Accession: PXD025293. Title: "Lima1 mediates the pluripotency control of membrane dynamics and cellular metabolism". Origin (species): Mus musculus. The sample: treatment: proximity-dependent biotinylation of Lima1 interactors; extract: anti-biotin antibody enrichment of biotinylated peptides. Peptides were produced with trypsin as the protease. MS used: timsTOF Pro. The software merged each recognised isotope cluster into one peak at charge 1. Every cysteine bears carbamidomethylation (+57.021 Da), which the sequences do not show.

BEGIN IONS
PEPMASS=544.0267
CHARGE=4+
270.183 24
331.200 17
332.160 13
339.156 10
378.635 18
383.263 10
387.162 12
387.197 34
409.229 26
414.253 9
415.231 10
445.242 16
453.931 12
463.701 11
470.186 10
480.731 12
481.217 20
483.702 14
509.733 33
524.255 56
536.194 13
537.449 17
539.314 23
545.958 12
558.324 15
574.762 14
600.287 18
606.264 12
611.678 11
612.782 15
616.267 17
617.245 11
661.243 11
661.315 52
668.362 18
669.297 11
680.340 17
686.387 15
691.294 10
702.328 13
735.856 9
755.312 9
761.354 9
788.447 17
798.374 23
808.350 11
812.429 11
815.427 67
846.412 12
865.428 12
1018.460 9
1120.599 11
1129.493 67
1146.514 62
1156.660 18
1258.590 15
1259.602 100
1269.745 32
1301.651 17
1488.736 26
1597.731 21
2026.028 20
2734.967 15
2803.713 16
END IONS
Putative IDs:
1. FPSLLQEVLQGYHHHPDR (prob. 0.99)
PTMs: none
Monoisotopic mass: 2172.0865 Da
Mass error: -4.0 ppm
Explained intensity: 49%
Cleavages seen: 14 of 17
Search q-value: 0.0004
From protein: Transcription factor 20 (Tcf20, Q9EPQ8)
Location: 778-795
Stretches of unproven order: P2-S3, P16-R18
Assigned peaks: {"b3": 332.160, "y3": 387.197, "b4": 445.242, "y7 2+": 481.217, "y8 2+": 509.733, "y4": 524.255, "int(PSLLQ)": 539.314, "b5": 558.324, "y5": 661.315, "int(PSLLQE)": 668.362, "b6": 686.387, "y6": 798.374, "b7": 815.427, "y8": 1018.460, "y9-NH3": 1129.493, "y9": 1146.514, "y10": 1259.602, "y17": 2026.028}